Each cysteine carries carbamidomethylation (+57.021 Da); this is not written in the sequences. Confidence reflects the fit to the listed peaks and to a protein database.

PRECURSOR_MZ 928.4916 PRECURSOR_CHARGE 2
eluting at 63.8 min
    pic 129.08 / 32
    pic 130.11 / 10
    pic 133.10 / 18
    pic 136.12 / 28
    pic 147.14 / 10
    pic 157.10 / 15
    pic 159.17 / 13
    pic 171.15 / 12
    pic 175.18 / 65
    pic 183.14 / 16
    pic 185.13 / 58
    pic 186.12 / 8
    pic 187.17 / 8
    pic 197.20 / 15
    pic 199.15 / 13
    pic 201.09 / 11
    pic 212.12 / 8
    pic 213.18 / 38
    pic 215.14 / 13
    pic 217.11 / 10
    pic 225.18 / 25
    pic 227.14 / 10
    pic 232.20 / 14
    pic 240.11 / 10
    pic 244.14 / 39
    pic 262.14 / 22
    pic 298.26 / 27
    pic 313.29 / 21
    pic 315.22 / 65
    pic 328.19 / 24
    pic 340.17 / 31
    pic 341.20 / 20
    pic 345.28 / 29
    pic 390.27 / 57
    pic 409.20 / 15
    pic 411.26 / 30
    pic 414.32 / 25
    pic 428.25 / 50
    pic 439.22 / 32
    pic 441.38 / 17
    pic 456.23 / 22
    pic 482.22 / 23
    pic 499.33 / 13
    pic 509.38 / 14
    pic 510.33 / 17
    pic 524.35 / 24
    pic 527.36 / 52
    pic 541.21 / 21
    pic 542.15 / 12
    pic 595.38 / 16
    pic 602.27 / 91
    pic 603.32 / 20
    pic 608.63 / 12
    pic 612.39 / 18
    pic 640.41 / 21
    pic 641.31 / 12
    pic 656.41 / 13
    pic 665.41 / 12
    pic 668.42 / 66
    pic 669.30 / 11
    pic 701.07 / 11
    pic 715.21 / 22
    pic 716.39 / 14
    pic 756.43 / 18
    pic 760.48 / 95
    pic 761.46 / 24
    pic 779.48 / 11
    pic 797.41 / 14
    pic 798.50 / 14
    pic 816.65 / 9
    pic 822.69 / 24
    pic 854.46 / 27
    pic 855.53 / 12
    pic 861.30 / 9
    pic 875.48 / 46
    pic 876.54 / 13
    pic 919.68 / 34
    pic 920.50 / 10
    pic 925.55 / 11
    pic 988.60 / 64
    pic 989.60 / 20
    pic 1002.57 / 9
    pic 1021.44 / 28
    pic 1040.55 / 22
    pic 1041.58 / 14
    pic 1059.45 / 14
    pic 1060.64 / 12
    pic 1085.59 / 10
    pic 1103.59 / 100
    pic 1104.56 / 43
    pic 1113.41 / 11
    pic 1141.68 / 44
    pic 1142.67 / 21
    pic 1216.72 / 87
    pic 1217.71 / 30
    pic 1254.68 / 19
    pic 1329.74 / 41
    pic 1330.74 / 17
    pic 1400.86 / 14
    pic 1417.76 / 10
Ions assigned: 175.18 (y1) | 185.13 (a2) | 213.18 (b2) | 244.14 (y2-18) | 262.14 (y2) | 328.19 (b3) | 390.27 (y3) | 439.22 (b4-17) | 456.23 (b4) | 499.33 (a5) | 509.38 (b5-18) | 510.33 (b5-17) | 527.36 (b5) | 602.27 (y5) | 603.32 (y5 M+1) | 612.39 (a6) | 640.41 (b6) | 665.41 (y12^2) | 701.07 (y13^2) | 760.48 (y7) | 761.46 (y7 M+1) | 822.69 (y15^2) | 875.48 (y8) | 876.54 (y8 M+1) | 919.68 (precursor-18^2) | 988.60 (y9) | 989.60 (y9 M+1) | 1085.59 (y10-18) | 1103.59 (y10) | 1104.56 (y10 M+1) | 1216.72 (y11) | 1217.71 (y11 M+1) | 1254.68 (b12) | 1329.74 (y12) | 1330.74 (y12 M+1) | 1400.86 (y13)
Proposed sequence: LVDQALLDLDGTPDKSR
Chance of being right: 99%
Mods: none
Molecular formula: C79H134N22O29
Precursor error: -0.0 ppm
Share of listed intensity explained: 52%
Cleavages seen: 13 of 16
Organism: Mycolicibacterium smegmatis
Order not shown by the fragments: L1-V2, G11-T12, P13-D14

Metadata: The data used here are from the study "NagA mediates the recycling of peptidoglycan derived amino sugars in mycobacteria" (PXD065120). Organism of origin: Mycolicibacterium smegmatis. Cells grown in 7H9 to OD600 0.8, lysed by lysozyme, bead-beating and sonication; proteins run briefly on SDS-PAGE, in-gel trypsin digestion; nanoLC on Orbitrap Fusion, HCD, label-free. Experimental condition: material: whole cells; medium: Middlebrook 7H9; time: mid-exponential phase (OD600 0.8); genotype: wild type. Cleavage enzyme: trypsin. MS/MS acquired on Orbitrap Fusion. MS2 resolution: low (0.5 m/z tolerance).